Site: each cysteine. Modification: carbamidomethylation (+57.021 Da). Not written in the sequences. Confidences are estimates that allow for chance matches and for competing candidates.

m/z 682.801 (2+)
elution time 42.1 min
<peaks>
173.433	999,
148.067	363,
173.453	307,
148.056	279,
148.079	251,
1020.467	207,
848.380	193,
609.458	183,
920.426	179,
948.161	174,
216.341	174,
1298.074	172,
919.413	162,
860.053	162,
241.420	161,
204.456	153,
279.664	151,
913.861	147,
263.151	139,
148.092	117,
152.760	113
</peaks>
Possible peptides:
- NTETASGIGDEDR (90%)
Modifications: none | Calculated mass: 1363.5852 Da | Matched intensity: 12% | Organism: Mus musculus | Measured neutral mass: 1363.587 Da | Order taken from the database: N1-E3, S6-R13
Peaks accounted for: 848.380 -> y8 | 919.413 -> y9 | 1020.467 -> y10

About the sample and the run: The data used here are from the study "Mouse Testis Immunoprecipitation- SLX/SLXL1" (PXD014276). This sample is of Mus musculus origin. Conditions of this sample: material: testis lysate; treatment: SLX/SLXL1 antibody immunoprecipitation. The proteins underwent trypsin digestion. Peptides were fragmented with HCD.